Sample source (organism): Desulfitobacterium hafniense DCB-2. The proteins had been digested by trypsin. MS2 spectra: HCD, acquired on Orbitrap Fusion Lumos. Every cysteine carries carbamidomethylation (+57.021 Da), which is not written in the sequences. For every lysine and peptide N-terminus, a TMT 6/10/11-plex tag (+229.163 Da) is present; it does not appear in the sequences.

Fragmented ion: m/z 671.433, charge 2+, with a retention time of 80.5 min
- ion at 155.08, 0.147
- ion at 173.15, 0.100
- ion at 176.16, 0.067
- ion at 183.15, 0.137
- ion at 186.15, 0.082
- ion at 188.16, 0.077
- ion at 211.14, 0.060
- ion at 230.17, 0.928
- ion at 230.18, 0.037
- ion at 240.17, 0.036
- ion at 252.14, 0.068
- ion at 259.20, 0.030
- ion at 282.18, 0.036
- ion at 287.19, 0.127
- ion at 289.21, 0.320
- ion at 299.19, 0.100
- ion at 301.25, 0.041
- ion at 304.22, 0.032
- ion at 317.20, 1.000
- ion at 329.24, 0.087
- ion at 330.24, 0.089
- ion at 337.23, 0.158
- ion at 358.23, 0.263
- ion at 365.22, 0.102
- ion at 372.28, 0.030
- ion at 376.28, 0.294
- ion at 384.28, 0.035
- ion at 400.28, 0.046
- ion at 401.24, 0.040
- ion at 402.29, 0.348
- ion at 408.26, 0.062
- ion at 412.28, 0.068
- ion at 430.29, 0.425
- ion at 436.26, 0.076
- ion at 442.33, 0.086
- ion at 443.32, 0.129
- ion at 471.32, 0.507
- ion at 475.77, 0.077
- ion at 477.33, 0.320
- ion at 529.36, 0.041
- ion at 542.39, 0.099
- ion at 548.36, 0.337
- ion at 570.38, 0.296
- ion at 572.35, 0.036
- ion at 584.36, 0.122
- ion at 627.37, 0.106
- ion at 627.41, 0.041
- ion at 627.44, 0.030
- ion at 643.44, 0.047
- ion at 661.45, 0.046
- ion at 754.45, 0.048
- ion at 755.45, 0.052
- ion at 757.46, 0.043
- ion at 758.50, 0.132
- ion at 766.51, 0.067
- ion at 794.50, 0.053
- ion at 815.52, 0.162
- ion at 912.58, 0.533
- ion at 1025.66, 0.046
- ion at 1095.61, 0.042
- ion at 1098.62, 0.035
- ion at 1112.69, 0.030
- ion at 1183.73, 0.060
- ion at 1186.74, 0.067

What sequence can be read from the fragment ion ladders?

At charge 2+, a precursor m/z of 671.433 gives a neutral mass of 1340.851 Da.

With water plus a proton (19.018) as the starting point, the y ladder from the C-terminus reads:
y1 376.28: +357.26 = K(+229.16)
y2 477.33: +101.05 = T
y3 548.36: +71.03 = A
y4 661.45: +113.09 = L/I
y5 758.50: +97.05 = P
y6 815.52: +57.02 = G
y7 912.58: +97.06 = P
y8 1025.66: +113.08 = L/I
MH+ - last y ion: 316.20 = S with the terminal +229.16

b ladder (N-terminus first), start = proton (1.007):
b1 317.20: +316.19 = S with the terminal +229.16
b2 430.29: +113.09 = L/I
b4 584.36: +154.07 = a gap, perhaps G + P
b6 794.50: +210.14 = a gap, perhaps L/I + P
Between the last b ion and the whole peptide (MH+ - H2O): 529.35 = a stretch of undetermined residues

matched_peptide = SLPGPIATK; calculated_mass = 1340.843 Da. The steps do not tell L from I, so the letters chosen there are not shown by the ladders.

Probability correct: 99%
Fragment annotation: 376.28 = y1+, 477.33 = y2+, 548.36 = y3+, 661.45 = y4+, 758.50 = y5+, 815.52 = y6+, 408.26 = y6++, 912.58 = y7+, 1025.66 = y8+, 317.20 = b1+, 430.29 = b2+, 584.36 = b4+, 794.50 = b6+, 643.44 = y4-H2O+, 412.28 = b2-H2O+, 289.21 = a1+, 402.29 = a2+, 766.51 = a6+, 155.08 = int. PG, 183.15 = int. LP-CO, 211.14 = int. LP, 252.14 = int. PGP, 282.18 = int. PIA, 365.22 = int. LPGP, 436.26 = int. PGPIA, 230.17 = whole tag